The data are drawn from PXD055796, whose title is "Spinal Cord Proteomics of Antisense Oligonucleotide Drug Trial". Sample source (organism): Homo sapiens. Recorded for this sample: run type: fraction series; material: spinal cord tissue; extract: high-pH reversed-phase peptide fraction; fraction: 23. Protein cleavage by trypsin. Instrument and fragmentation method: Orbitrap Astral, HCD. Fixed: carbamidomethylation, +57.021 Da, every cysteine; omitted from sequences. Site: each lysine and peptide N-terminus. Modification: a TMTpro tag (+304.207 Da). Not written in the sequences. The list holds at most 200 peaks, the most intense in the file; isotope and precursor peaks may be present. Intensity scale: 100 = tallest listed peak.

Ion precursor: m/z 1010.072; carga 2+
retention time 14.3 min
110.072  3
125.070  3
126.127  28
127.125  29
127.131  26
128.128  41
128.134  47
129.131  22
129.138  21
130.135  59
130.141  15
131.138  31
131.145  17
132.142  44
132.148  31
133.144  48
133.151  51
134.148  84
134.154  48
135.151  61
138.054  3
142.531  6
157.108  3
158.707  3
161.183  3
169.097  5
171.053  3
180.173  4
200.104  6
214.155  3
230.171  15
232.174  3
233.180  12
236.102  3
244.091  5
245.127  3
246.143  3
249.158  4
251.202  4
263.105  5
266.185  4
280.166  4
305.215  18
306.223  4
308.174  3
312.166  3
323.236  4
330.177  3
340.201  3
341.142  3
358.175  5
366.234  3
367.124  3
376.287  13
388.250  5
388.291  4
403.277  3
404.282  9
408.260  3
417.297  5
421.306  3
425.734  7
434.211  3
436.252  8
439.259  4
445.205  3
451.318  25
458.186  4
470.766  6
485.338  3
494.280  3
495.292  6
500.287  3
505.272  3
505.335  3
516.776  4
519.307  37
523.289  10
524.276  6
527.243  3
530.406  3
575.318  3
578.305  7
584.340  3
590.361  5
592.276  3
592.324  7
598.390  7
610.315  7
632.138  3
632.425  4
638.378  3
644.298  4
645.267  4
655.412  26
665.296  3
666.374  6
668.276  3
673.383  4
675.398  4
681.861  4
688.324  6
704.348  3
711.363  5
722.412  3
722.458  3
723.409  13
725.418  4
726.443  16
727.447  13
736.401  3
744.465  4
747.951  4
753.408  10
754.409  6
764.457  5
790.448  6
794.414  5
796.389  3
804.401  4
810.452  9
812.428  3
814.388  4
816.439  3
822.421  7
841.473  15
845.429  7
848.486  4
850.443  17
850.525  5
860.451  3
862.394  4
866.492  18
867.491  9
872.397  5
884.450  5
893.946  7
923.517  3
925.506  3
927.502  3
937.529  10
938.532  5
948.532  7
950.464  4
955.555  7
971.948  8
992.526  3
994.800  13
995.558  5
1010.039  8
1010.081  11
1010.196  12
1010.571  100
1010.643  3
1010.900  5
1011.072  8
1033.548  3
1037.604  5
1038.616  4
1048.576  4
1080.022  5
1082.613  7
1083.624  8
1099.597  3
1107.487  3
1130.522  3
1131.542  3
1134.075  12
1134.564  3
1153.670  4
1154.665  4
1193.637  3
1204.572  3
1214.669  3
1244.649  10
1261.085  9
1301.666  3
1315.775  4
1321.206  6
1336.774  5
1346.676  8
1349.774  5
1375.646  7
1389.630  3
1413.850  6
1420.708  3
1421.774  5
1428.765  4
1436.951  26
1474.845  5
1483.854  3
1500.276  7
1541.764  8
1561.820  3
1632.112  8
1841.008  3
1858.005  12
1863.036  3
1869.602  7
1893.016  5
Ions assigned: tag reporter = 126.127; tag reporter = 127.125; tag reporter = 127.131; tag reporter = 128.128; tag reporter = 128.134; tag reporter = 129.131; tag reporter = 129.138; tag reporter = 130.135; tag reporter = 130.141; tag reporter = 131.138; tag reporter = 131.145; tag reporter = 132.142; tag reporter = 132.148; tag reporter = 133.144; tag reporter = 133.151; tag reporter = 134.148; tag reporter = 134.154; tag reporter = 135.151; int AGA = 200.104; int N[+0.9840]AG = 244.091; intact tag = 305.215; a1+ = 376.287; b1+ = 404.282; y1+ = 451.318; b2+ = 519.307; y2+ = 598.390; a3+ = 638.378; y3+ = 655.412; b3+ = 666.374; a4+ = 725.418; y4+ = 726.443; y4+ M+1 = 727.447; b4+ = 753.408; b4+ M+1 = 754.409; y5+ = 841.473; b5-H2O+ = 848.486; b5+ = 866.492; b5+ M+1 = 867.491; b6+ = 937.529; b6+ M+1 = 938.532; y8+ = 1082.613; y8+ M+1 = 1083.624; b12+ = 1421.774
Assignment: VDFSLAGALN[+0.9840]AGFK
Estimated probability: 0.99
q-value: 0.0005 | Stretches of unproven order: G7-L9